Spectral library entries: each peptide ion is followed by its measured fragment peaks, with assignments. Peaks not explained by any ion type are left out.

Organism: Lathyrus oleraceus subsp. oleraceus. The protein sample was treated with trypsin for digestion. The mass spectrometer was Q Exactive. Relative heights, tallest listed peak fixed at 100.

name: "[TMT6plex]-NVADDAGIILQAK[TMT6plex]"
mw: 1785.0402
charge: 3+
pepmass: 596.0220
mzs: [199.180, 227.175, 230.170, 231.061, 242.150, 316.218, 344.213, 376.275, 415.286, 443.281, 447.313, 514.319, 557.362, 558.344, 575.371, 629.345, 672.387, 688.455, 726.361, 727.352, 744.372, 787.413, 801.538, 815.409, 844.435, 854.424, 855.409, 872.431, 957.520, 985.515, 1098.601]
intensities: [4.5, 1.6, 17.0, 1.7, 3.0, 1.4, 11.0, 30.0, 5.4, 14.1, 37.5, 12.4, 9.1, 12.4, 24.7, 16.9, 1.5, 18.3, 1.5, 1.2, 44.5, 1.2, 4.3, 22.2, 2.3, 1.2, 2.2, 100.0, 10.4, 20.6, 2.3]
ion: ["int. II-CO", "int. II", "tag ion", "int. DD", "int. LQ", "a1+", "b1+", "y1+", "a2+", "b2+", "y2+", "b3+", "y3-H2O+", "y3-NH3+", "y3+", "b4+", "y11++", "y4+", "b5-H2O+", "b5-NH3+", "b5+", "a6+", "y5+", "b6+", "a7+", "b7-H2O+", "b7-NH3+", "b7+", "a8+", "b8+", "b9+"]
Conf.: very strong, 99%

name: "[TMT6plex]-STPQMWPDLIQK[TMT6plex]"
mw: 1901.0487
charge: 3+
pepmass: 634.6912
mzs: [159.092, 185.092, 201.123, 213.087, 226.119, 229.118, 230.170, 289.207, 317.202, 326.171, 357.158, 376.275, 390.254, 399.165, 400.240, 418.250, 486.325, 487.306, 497.291, 504.334, 515.301, 615.367, 617.418, 643.361, 730.503, 746.406, 774.401, 845.528, 932.485, 942.582, 960.480, 1172.560]
intensities: [95.6, 11.1, 2.5, 50.5, 9.4, 1.8, 44.0, 3.3, 15.5, 23.7, 2.1, 40.6, 8.2, 1.7, 5.9, 50.3, 5.0, 27.0, 1.8, 62.3, 3.8, 31.7, 25.6, 100.0, 11.7, 31.8, 49.5, 8.5, 10.1, 20.2, 12.4, 4.3]
ion: ["imm. W", "int. PD-CO", "int. DL-CO", "int. PD", "int. PQ", "int. DL", "tag ion", "a1+", "b1+", "int. PDL", "int. PQM", "y1+", "a2+", "int. WPD", "b2-H2O+", "b2+", "y2-H2O+", "a3+", "b3-H2O+", "y2+", "b3+", "a4+", "y3+", "b4+", "y4+", "a5+", "b5+", "y5+", "a6+", "y6+", "b6+", "b8+"]
Conf.: very strong, 99%

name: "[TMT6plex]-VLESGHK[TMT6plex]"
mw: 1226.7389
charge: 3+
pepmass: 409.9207
mzs: [110.072, 167.093, 195.088, 230.170, 301.244, 329.238, 359.248, 376.276, 414.327, 442.323, 513.335, 543.370, 570.356, 571.365, 630.402, 640.385, 657.387, 658.396, 687.423, 697.407, 715.418, 768.418]
intensities: [79.0, 4.8, 4.5, 97.4, 24.0, 60.4, 3.8, 100.0, 4.6, 38.3, 52.5, 9.5, 12.3, 37.3, 7.0, 9.1, 13.4, 23.4, 2.5, 6.2, 20.3, 4.3]
ion: ["imm. H", "int. GH-CO", "int. GH", "tag ion", "a1+", "b1+", "y1-NH3+", "y1+", "a2+", "b2+", "y2+", "a3+", "y3+", "b3+", "a4+", "b4-H2O+", "y4+", "b4+", "a5+", "b5-H2O+", "b5+", "y5-H2O+"]
Conf.: very strong, 99%